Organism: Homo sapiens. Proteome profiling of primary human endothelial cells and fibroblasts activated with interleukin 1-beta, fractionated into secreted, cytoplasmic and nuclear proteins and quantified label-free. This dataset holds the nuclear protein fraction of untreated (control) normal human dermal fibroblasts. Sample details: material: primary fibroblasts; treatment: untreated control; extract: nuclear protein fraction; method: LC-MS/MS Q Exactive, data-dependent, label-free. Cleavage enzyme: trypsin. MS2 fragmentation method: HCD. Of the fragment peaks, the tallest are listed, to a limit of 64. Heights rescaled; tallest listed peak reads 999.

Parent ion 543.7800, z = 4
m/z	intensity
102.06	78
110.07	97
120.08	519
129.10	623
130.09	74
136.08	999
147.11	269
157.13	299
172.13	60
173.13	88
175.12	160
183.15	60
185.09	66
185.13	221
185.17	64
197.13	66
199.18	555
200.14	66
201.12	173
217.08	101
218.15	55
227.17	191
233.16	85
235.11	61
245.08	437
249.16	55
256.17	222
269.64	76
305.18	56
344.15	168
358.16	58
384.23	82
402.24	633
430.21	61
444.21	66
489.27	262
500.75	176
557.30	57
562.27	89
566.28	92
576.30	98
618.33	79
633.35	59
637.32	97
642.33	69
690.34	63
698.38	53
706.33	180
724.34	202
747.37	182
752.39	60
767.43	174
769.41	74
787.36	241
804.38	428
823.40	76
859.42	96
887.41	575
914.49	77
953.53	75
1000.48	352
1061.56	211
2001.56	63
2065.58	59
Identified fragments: 129.10 (y1-H2O); 130.09 (y1-NH3); 136.08 (immonium Y); 147.11 (y1); 157.13 (LA-CO internal); 185.09 (SP internal); 185.13 (LA internal); 199.18 (LL-CO internal); 200.14 (y2-H2O); 201.12 (y2-NH3); 218.15 (y2); 227.17 (LL internal); 256.17 (LAA internal); 305.18 (y3); 384.23 (y4-H2O); 402.24 (y4); 444.21 (b7++); 489.27 (y5); 500.75 (b8++); 557.30 (b9++); 566.28 (b4); 576.30 (y6); 637.32 (b5); 690.34 (y7); 706.33 (b6-H2O); 724.34 (b6); 747.37 (y8); 787.36 (y9-NH3); 804.38 (y9); 859.42 (a7); 887.41 (b7); 1000.48 (b8)
Rank 1: M[+15.9949]RYVASYLLAALGGNSSPSAK, 0.90
Formula: C95H154N26O30S | Precursor mass error: -6.3 ppm | From protein: Large ribosomal subunit protein P2 (RPLP2, P05387) | Residues: 1-21 | Organism: Homo sapiens | Order not shown by the fragments: M1-V4, A10-L12